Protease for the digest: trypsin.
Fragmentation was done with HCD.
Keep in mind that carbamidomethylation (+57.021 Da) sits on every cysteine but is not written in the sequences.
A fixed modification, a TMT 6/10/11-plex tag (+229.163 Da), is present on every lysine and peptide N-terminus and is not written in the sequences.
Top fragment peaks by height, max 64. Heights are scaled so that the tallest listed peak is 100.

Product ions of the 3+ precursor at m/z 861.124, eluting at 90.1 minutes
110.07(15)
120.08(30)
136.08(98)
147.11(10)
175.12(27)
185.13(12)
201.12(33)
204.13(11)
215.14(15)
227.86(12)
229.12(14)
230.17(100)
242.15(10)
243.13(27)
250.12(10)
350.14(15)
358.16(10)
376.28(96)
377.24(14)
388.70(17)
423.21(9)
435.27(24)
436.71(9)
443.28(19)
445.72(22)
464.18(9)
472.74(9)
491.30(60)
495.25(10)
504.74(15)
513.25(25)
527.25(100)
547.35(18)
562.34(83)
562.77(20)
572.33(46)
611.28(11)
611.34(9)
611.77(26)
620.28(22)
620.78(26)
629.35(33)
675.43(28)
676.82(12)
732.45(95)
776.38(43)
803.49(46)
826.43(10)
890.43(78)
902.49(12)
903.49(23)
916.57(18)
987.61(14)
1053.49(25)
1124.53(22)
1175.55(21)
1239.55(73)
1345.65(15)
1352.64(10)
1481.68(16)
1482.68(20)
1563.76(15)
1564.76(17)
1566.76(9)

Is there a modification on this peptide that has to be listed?
Yes. To be listed: oxidation on M5.

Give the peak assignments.
376.28: y1 +K; 491.30: y2 +D; 562.34: y3 +A; 675.43: y4 +L; 732.45: y5 +G; 803.49: y6 +A; 916.57: y7 +L; 987.61: y8 +A; 443.28: b2 +NV; 572.33: b3 +E; 629.35: b4 +G; 776.38: b5 +M[+15.9949]; 890.43: b6 +N; 1053.49: b7 +Y; 1124.53: b8 +A; 1239.55: b9 +D; 1352.64: b10 +I; 1481.68: b11 +E; 611.34: b4-H2O; 826.43: b6-CH4SO; 1175.55: b9-CH4SO; 185.13: IA internal; 201.12: VE-CO internal; 215.14: IE-CO internal; 229.12: VE internal; 242.15: LAG internal; 243.13: IE internal; 350.14: YAD internal; 358.16: DIE internal; 464.18: NYAD internal; 136.08: imm. Y; 230.17: intact tag; 1482.68: b11 isotope

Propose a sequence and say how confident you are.
NVEGM[+15.9949]NYADIEIALAGLADK (confidence 99%)

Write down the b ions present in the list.
b2, b3, b4, b5, b6, b7, b8, b9, b10 and b11.

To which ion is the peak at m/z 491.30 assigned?
m/z 491.30 represents y2, namely the last 2 residues (DK), charge 1+.

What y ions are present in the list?
y1, y2, y3, y4, y5, y6, y7 and y8.

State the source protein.
Dihydrolipoyllysine-residue succinyltransferase component of 2-oxoglutarate dehydrogenase complex, mitochondrial (Dlst, Q9VGQ1), residues 349 to 368.